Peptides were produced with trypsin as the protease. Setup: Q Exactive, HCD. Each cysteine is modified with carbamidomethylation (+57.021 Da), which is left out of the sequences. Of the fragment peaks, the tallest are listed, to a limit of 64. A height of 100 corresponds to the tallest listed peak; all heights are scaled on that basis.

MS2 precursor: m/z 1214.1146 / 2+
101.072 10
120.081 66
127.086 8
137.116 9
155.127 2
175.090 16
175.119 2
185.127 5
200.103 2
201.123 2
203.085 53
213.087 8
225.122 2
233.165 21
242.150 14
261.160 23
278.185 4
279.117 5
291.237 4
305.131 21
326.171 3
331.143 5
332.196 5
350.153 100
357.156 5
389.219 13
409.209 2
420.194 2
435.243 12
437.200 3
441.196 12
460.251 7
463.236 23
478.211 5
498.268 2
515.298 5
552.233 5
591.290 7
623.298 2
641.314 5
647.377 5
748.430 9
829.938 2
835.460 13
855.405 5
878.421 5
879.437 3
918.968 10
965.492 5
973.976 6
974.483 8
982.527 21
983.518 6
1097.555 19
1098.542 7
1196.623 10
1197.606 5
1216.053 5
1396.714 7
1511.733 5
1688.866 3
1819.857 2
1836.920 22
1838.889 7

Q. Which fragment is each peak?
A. 350.153 [b3] | 120.081 [imm F] | 203.085 [b2] | 261.160 [int FL] | 463.236 [b4] | 1836.920 [y16] | 233.165 [int FL-CO] | 982.527 [y8] | 1097.555 [y9] | 175.090 [a2] | 242.150 [int LQ] | 389.219 [int FLQ] | 835.460 [y7] | 441.196 [int PDLD] | 435.243 [a4] | 101.072 [imm Q] | 1196.623 [y10] | 918.968 [y16(2+)] | 748.430 [y6] | 137.116 [y1-H2O] | 974.483 [y17-NH3(2+)] | 213.087 [int PD] | 591.290 [b5] | 641.314 [int PDLDSL] | 647.377 [y5] | 279.117 [int MF] | 965.492 [y8-NH3] | 291.237 [y2] | 326.171 [int PDL] | 201.123 [int SL] | 155.127 [y1]

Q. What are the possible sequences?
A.
- AMFLQPDLDSLVDFSTNNQK[Label:13C(6)15N(2)]K[Label:13C(6)15N(2)]	almost certain

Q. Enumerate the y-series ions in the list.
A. y1, y2, y5, y6, y7, y8, y9, y10 and y16.

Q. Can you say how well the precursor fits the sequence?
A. The error is +1.0 ppm relative to the theoretical m/z of 1214.1134.